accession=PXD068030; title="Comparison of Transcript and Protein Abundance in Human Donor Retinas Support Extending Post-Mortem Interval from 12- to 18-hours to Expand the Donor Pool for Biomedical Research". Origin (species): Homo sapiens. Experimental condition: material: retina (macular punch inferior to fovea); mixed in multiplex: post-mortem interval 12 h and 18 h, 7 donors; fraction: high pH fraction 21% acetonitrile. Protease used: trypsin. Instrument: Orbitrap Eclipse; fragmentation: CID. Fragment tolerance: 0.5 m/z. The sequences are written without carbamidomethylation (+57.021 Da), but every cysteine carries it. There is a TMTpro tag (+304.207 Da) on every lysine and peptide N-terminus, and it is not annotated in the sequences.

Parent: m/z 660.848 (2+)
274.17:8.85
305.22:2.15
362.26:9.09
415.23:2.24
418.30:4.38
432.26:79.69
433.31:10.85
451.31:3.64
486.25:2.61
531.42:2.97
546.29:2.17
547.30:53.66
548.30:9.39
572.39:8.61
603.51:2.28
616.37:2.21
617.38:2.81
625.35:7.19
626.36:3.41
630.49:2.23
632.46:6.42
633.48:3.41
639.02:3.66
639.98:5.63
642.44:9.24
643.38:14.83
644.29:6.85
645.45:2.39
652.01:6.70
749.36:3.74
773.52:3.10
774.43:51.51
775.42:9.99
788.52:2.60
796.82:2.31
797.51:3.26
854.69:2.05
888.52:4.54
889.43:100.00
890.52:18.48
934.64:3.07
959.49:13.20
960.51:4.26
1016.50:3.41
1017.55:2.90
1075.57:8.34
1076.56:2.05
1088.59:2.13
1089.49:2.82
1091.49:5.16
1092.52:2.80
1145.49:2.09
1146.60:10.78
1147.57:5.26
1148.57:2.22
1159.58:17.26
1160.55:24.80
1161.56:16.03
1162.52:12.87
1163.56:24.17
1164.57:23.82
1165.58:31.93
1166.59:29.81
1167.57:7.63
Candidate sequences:
#1 GPLSDDWAR (confident, 98%)
Mods: only the fixed ones | Formula: C52[13C]7H90N14[15N]2O18 | Bond coverage: 6 of 8 | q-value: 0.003 | Protein match: Membrane-associated phosphatidylinositol transfer protein 1 (PITPNM1, O00562) | Position in protein: 170-178 | Species: Homo sapiens | Precursor neutral mass: 1319.681 Da
Peaks accounted for: 274.17 (y4²⁺), 362.26 (b1), 415.23 (y3-NH3), 432.26 (y3), 433.31 (y3+i), 547.30 (y4), 548.30 (y4+i), 572.39 (b3), 652.01 (precursor-H2O²⁺), 749.36 (y6), 774.43 (b5), 775.42 (b5+i), 889.43 (b6), 890.52 (b6+i), 959.49 (y8), 960.51 (y8+i), 1075.57 (b7), 1076.56 (b7+i), 1146.60 (b8), 1147.57 (b8+i)